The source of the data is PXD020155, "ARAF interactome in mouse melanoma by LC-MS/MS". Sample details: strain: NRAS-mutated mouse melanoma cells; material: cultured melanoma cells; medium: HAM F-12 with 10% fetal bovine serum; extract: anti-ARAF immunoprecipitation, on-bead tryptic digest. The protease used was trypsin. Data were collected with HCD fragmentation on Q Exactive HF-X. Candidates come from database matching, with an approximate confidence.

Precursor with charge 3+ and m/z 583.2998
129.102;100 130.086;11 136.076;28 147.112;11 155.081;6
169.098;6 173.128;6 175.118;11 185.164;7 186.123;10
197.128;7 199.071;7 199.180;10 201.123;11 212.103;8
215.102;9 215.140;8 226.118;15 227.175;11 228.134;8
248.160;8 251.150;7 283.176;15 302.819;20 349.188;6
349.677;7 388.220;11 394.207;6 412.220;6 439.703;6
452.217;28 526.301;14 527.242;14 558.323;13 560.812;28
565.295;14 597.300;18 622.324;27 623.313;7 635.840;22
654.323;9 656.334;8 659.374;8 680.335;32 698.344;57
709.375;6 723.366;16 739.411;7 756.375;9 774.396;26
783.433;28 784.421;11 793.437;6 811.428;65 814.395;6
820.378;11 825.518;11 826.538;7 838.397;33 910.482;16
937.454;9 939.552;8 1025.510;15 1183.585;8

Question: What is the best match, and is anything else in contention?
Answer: (-17.03)-QDRTLTIVDTGIGM(+15.99)TK
Chance of being right: 99%

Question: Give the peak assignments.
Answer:
| m/z | ion |
|---|---|
| 129.10 | y1-H2O |
| 130.09 | y1-NH3 |
| 147.11 | y1 |
| 197.13 | internal TL-H2O |
| 199.07 | a2 |
| 215.10 | internal VD |
| 215.14 | internal TL |
| 228.13 | internal GIG |
| 248.16 | y2 |
| 349.68 | b6++ |
| 388.22 | y4-CH4SO |
| 452.22 | y4 |
| 558.32 | y6-CH4SO |
| 565.30 | y5 |
| 597.30 | b5 |
| 622.32 | y6 |
| 659.37 | y7-CH4SO |
| 680.34 | b6-H2O |
| 698.34 | b6 |
| 723.37 | y7 |
| 774.40 | y8-CH4SO |
| 783.43 | a7 |
| 811.43 | b7 |
| 820.38 | y8-H2O |
| 838.40 | y8 |
| 910.48 | b8 |
| 937.45 | y9 |
| 1025.51 | b9 |
| 1183.59 | b11 |

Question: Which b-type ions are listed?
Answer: b5, b6, b7, b8, b9 and b11.